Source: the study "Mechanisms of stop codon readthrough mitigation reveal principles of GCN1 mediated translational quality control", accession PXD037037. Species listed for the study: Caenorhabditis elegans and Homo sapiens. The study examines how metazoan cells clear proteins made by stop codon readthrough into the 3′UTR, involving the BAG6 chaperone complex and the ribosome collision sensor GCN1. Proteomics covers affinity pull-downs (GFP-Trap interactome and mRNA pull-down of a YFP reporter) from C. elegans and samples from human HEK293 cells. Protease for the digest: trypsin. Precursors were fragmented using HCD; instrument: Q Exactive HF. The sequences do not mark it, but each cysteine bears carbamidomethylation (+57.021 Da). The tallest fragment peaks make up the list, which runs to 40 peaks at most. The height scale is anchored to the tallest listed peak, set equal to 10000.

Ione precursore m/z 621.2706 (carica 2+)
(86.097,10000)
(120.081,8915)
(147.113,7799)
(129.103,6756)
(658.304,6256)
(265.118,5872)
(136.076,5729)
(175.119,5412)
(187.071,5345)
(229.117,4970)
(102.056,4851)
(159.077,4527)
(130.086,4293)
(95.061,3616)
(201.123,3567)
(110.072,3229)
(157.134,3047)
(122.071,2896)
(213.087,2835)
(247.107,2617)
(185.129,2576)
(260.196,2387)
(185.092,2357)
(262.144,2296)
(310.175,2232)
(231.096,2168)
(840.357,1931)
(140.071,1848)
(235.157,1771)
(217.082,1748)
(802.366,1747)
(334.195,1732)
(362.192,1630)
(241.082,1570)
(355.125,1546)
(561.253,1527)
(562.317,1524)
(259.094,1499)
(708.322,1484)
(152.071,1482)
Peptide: EYFGSPPDSDK
Assignment confidence: high, 99%
Modifications: none; Chemical formula: C55H76N12O21; Error: +1.5 ppm; Bonds covered: 5 of 10; From protein: TPR_REGION domain-containing protein (ttc-17, Q22554); Species: Caenorhabditis elegans; Precursor neutral mass: 1240.527 Da; Stretches of unproven order: E1-F3, G4-S5, P7-S9
Peak labels:
  147.113 y1
  262.144 y2
  561.253 y5
  658.304 y6
  802.366 y8
  129.103 y1-H2O
  130.086 y1-NH3
  102.056 a1
  265.118 a2
  120.081 imm F
  136.076 imm Y